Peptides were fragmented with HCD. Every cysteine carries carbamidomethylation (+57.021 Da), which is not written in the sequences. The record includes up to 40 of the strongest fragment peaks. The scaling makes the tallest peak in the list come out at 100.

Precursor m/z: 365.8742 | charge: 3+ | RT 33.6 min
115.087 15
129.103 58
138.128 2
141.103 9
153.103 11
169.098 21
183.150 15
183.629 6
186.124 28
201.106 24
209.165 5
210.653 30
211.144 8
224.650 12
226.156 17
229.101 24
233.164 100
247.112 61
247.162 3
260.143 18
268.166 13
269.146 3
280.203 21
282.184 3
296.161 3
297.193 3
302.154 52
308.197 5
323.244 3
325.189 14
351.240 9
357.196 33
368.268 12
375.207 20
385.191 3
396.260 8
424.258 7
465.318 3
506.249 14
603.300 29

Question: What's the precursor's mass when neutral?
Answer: Mass (neutral) 1094.601 Da, computed as (m/z − 1.00728) × 3.

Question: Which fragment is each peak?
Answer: 247.112 = y2, 375.207 = y3, 506.249 = y4, 603.300 = y5, 302.154 = y5 2+, 226.156 = b2, 247.162 = b5 2+, 229.101 = y2-H2O, 357.196 = y3-H2O, 153.103 = b3-H2O 2+, 268.166 = internal-PAV, 297.193 = internal-KPA, 396.260 = internal-KPAV

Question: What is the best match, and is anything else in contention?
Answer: PKPAVPMKPM
How sure: firm, 99%

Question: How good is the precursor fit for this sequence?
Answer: From the calculated m/z, 365.8733, an error of +2.5 ppm follows.

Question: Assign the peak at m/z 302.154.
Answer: The peak at m/z 302.154 is the ion y5 2+, which here means the last 5 residues (PMKPM), charge 2+.

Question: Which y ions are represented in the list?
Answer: y2, y3, y4 and y5.